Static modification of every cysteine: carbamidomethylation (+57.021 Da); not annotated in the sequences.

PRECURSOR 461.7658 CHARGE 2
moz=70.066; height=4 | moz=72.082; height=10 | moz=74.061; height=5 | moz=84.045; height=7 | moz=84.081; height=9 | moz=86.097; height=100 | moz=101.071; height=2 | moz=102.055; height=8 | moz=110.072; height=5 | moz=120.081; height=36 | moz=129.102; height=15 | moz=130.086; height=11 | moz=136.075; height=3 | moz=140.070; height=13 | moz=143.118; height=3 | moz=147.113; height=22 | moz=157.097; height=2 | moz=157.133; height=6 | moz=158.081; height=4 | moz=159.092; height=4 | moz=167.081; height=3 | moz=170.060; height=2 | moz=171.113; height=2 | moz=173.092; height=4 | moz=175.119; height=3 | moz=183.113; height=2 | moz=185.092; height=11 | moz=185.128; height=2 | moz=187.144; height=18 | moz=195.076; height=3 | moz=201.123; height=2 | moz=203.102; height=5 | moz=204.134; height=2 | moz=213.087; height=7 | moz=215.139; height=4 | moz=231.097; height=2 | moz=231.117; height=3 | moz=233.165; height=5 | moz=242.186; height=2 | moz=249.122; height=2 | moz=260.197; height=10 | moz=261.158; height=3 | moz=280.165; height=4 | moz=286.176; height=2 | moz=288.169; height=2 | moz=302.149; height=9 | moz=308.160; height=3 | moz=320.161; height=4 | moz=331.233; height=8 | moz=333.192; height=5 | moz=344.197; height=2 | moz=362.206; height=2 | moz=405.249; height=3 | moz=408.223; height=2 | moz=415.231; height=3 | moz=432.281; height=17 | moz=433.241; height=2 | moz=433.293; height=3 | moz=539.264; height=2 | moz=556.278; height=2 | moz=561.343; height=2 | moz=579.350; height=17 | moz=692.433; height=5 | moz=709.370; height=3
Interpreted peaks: 74.061 imm(T), 84.045 imm(E-H2O), 84.081 imm(K-NH3), 86.097 imm(L/I), 102.055 a1, 120.081 imm(F), 129.102 y1-H2O, 130.086 y1-NH3, 147.113 y1, 157.133 internal AI-CO, 173.092 internal TA, 185.128 internal AI, 187.144 internal TL-CO, 203.102 a2, 213.087 b2-H2O, 215.139 internal TL, 231.097 b2, 233.165 internal LF-CO, 242.186 y2-H2O, 249.122 internal FT, 260.197 y2, 261.158 internal LF, 286.176 internal TAI, 302.149 internal FTA-H2O, 320.161 internal FTA, 331.233 y3, 344.197 internal TLF-H2O, 362.206 internal TLF, 432.281 y4, 433.241 internal LFTA, 561.343 y5-H2O, 579.350 y5, 692.433 y6
Hits:
1) ETLFTAIK | 99%
Molecular formula: C43H71N9O13
Theoretical neutral mass: 921.5171 Da
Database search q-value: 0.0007

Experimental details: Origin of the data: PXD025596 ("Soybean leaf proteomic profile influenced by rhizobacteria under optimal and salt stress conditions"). The sample under study is from Glycine max. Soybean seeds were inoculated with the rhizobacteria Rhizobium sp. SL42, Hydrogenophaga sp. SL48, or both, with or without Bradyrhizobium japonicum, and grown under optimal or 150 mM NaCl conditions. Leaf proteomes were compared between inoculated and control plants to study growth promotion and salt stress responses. Sample conditions: material: leaf; setting: growth chamber, vermiculite; time: 28 days after planting. The peptides result from digestion with trypsin. Acquired on Q Exactive HF.